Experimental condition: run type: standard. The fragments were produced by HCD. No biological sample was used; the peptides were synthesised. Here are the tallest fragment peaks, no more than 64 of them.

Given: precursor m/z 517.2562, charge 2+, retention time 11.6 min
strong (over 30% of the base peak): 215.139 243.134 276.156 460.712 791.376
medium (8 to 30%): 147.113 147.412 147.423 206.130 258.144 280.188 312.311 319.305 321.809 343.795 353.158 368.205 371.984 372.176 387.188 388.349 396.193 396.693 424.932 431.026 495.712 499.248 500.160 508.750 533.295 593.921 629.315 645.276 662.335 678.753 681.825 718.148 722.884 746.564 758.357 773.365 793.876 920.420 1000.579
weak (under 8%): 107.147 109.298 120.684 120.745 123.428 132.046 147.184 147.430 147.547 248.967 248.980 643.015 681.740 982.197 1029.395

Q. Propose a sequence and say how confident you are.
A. LEEEKEEK
How sure: confident

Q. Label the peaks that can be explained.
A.
791.38	y6
243.13	b2
460.71	y7 2+
215.14	a2
276.16	y2
920.42	y7
758.36	b6
147.11	y1
387.19	y3-H2O
662.34	y5
258.14	y2-H2O
372.18	b3
396.19	y6 2+
773.37	y6-H2O
629.32	b5
533.30	y4

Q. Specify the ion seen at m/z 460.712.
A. Peak m/z 460.712 -> y7 2+: the last 7 residues (EEEKEEK), charge 2+.

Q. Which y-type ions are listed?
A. y1, y2, y4, y5, y6 and y7.

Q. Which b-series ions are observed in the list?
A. b2, b3, b5 and b6.

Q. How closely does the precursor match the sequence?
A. The m/z calculates to 517.2560, so the error is +0.3 ppm.